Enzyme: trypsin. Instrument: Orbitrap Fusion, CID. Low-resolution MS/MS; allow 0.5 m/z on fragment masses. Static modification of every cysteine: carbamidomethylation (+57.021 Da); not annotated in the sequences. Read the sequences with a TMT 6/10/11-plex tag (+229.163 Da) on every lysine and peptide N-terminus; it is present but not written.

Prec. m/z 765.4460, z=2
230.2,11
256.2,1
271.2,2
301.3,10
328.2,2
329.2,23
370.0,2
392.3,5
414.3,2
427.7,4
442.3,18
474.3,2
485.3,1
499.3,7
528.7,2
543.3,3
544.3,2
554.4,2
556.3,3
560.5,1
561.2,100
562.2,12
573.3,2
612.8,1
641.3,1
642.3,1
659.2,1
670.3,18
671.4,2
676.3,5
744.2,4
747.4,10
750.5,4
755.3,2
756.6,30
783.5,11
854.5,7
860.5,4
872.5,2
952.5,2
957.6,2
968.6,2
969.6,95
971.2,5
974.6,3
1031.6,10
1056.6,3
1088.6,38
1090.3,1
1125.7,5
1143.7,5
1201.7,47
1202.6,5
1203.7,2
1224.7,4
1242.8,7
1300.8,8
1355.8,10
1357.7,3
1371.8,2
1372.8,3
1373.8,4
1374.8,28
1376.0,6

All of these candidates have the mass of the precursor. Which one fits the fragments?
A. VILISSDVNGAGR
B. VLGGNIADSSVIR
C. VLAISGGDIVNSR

Which one? B, VLGGNIADSSVIR. Looking at matched b and y ions, we get 10 for A, 21 for B and 5 for C.

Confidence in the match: 99%
Interpreted peaks: y4+ 474.3 | y5+ 561.2 | y6+ 676.3 | y7+ 747.4 | y8+ 860.5 | y9+ 974.6 | y10+ 1031.6 | y11+ 1088.6 | y12+ 1201.7 | b1+ 329.2 | b2+ 442.3 | b3+ 499.3 | b4+ 556.3 | b5+ 670.3 | b6+ 783.5 | b7+ 854.5 | b8+ 969.6 | b9+ 1056.6 | b10+ 1143.7 | b11+ 1242.8 | b12+ 1355.8 | y5-H2O+ 543.3 | b10-H2O+ 1125.7 | b11-H2O+ 1224.7 | a1+ 301.3 | a2+ 414.3 | parent-H2O++ 756.6 | y5+ M+1 562.2 | b5+ M+1 671.4 | y12+ M+1 1202.6